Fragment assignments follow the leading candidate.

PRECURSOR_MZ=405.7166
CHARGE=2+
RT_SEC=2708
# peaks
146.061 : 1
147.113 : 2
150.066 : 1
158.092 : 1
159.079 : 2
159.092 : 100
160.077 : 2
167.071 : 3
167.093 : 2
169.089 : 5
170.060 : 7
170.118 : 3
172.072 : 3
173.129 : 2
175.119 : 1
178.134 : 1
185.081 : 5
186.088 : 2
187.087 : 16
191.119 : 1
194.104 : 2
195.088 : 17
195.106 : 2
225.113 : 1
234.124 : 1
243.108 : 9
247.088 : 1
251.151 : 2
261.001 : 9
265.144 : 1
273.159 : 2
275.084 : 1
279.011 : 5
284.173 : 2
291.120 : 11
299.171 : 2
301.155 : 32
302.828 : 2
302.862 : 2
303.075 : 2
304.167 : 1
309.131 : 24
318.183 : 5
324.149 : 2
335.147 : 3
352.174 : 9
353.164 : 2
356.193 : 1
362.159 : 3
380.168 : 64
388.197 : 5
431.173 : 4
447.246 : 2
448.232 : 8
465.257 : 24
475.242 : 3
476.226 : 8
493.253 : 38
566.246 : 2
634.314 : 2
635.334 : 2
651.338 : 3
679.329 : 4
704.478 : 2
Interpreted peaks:
| m/z | ion |
|---|---|
| 318.183 | y2 +WL |
| 195.088 | b2 +HG |
| 309.131 | b3 +N |
| 380.168 | b4 +A |
| 493.253 | b5 +L |
| 679.329 | b6 +W |
| 291.120 | b3-H2O |
| 362.159 | b4-H2O |
| 475.242 | b5-H2O |
| 476.226 | b5-NH3 |
| 167.093 | a2 |
| 352.174 | a4 |
| 465.257 | a5 |
| 651.338 | a6 |
| 158.092 | internal NA-CO |
| 172.072 | internal GN |
| 186.088 | internal NA |
| 243.108 | internal GNA |
| 299.171 | internal NAL |
| 356.193 | internal GNAL |
| 159.092 | immonium W |
Sequence: HGNALWL
Match probability: 95%
Other candidates: none found
Modifications: none
Mass error: +0.3 ppm
Matched intensity: 68%
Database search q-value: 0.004
Protein's organism: Homo sapiens

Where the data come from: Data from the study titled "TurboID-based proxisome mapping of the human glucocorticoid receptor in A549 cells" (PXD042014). Sampled organism(s): Homo sapiens. Sample conditions: strain: A549; material: cells; extract: streptavidin pull-down of biotinylated proteins. Protein digestion was performed with trypsin. The instrument in this experiment was Q Exactive HF; ions were fragmented by HCD.